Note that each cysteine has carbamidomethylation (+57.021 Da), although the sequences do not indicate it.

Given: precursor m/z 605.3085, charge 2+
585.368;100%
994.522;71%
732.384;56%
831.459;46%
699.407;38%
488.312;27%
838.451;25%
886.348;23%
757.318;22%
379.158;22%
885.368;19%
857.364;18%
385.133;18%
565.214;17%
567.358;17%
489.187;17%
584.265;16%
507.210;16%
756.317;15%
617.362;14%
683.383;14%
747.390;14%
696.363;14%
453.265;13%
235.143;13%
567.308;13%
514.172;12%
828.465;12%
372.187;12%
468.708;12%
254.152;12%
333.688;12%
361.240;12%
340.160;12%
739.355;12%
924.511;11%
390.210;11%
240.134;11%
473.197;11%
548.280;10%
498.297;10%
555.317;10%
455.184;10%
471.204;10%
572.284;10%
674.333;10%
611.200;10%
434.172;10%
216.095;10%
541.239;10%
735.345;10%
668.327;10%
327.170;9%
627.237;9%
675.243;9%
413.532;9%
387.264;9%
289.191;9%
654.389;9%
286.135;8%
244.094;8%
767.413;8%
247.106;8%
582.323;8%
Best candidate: SQYVDQQTLK
Conf.: 99%
Elemental formula: C52H84N14O19 | Calculated mass: 1208.6037 Da | Precursor error: -1.0 ppm | Matched intensity: 23% | Cleavages seen: 5 of 9 | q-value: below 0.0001 | Observed mass: 1208.602 Da
Interpreted peaks: 361.240 = y3, 617.362 = y5, 732.384 = y6, 831.459 = y7, 994.522 = y8, 216.095 = b2, 379.158 = b3, 473.197 = int DQQT

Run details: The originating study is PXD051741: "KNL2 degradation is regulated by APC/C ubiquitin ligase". This one is from Arabidopsis thaliana. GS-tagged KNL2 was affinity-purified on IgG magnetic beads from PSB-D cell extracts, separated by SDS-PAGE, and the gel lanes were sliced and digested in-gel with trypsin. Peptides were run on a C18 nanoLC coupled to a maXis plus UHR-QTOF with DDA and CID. Sample conditions: extract: IgG bead affinity purification, in-gel tryptic digest. Digestion protease: trypsin. Recorded on maXis.